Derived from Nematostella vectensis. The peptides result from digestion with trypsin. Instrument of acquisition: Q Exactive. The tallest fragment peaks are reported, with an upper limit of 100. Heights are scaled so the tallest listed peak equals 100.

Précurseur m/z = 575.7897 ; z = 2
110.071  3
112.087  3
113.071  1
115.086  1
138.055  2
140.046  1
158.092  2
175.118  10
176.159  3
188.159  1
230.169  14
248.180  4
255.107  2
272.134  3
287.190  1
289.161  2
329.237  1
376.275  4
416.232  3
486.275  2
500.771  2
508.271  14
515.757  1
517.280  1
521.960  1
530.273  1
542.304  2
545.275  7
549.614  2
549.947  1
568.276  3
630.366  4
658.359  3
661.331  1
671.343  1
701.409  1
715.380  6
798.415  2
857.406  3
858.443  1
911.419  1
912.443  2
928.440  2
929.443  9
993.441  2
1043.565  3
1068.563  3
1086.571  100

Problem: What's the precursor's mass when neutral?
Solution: Computed: 1149.565 Da. Method: (m/z − 1.00728) × 2.

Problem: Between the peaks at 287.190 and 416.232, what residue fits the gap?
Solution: The step is 129.042; glutamate (E) has residue mass 129.043 and matches it.

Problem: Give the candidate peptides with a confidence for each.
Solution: (+229.16)-GEEIGM(+15.99)NR
Estimated probability: 99%

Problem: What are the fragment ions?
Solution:
112.087,immonium R-NH3
158.092,y1-NH3
175.118,y1
230.169,intact tag
272.134,y2-NH3
287.190,b1
289.161,y2
416.232,b2
517.280,a3
542.304,y5-CH4SO
545.275,b3
630.366,a4
658.359,b4
671.343,y6-CH4SO
715.380,b5
798.415,b6-CH4SO

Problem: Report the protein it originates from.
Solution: Beta-sarcoglycan (NEMVEDRAFT_v1g242600, A7S3G6), residues 239 to 246.

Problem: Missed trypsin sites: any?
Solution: Zero.

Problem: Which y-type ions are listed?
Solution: y1 and y2.

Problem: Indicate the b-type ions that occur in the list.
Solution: b1, b2, b3, b4 and b5.